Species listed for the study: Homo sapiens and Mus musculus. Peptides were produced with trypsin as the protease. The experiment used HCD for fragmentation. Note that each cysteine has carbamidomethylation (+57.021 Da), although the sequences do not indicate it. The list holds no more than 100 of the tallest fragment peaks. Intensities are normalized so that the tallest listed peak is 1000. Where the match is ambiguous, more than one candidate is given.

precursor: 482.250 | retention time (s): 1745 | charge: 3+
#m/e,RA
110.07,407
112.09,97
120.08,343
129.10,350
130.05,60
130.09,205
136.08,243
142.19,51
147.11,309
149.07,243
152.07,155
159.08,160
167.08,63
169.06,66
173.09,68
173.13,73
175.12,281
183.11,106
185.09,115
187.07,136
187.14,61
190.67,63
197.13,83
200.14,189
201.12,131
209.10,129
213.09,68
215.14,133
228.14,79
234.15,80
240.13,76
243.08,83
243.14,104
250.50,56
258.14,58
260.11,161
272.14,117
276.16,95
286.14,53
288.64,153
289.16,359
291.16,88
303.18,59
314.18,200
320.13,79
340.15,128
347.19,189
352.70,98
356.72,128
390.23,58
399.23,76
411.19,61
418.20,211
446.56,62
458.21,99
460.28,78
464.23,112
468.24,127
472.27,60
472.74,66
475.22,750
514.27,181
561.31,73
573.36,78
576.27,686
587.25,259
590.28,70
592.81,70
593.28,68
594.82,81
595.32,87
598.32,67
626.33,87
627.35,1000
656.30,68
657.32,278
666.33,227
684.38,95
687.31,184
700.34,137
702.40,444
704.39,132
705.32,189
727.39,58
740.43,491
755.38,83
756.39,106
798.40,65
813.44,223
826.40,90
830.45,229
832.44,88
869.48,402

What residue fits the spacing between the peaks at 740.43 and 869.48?
The match is glutamate (E): gap 129.05, residue mass 129.04.

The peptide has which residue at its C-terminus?
Arginine, written R.

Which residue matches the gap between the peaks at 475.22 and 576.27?
The interval measures 101.05 and matches threonine (T), residue mass 101.05.

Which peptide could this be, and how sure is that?
IERIDLETGENR - confident, 99%

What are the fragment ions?
627.35  b5
475.22  y4
576.27  y5
740.43  b6
869.48  b7
289.16  y2
175.12  y1
657.32  y11-H2O²⁺
666.33  y11²⁺
418.20  y3
314.18  b5²⁺
705.32  y6
687.31  y6-H2O
514.27  b9²⁺
159.08  int TG
288.64  y5²⁺
187.07  int GE
215.14  a2
272.14  y2-NH3
243.14  b2
458.21  y8-H2O²⁺
112.09  imm(R-NH3)
399.23  b3
592.81  y10-H2O²⁺
169.06  int GE-H2O

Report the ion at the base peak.
m/z 627.35 is assigned as b5, that is, the first 5 residues (IERID), charge 1+.